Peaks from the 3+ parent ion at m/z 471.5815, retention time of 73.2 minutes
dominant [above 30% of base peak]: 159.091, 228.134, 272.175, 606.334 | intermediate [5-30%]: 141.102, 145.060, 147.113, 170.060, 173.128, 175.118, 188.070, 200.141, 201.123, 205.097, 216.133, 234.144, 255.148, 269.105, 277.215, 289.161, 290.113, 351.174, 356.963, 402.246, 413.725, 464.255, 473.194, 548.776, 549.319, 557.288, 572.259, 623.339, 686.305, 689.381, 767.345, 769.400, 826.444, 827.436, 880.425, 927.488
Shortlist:
- WIWTHDNIISK (confident)
Theoretical neutral mass: 1411.7248 Da
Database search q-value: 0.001
Precursor neutral mass: 1411.723 Da
Order taken from the database: W1-I2, D6-I9
Annotation: 147.113 y1, 159.091 imm W, 216.133 y2-H2O, 234.144 y2, 272.175 a2, 413.725 y7++, 548.776 y9-NH3++, 557.288 y9++, 689.381 y6, 826.444 y7, 927.488 y8

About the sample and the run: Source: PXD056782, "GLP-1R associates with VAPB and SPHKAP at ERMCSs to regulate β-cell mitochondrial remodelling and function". Sample source (organism): Rattus norvegicus. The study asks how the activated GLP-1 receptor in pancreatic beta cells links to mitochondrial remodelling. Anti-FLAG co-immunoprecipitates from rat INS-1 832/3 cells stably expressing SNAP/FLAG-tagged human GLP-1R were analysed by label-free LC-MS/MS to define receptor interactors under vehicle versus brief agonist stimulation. Sample conditions: material: beta cell line (insulinoma cells); extract: anti-FLAG co-immunoprecipitate, on-bead tryptic digest. Protein digestion was performed with trypsin. Instrument and fragmentation method: Q Exactive, HCD.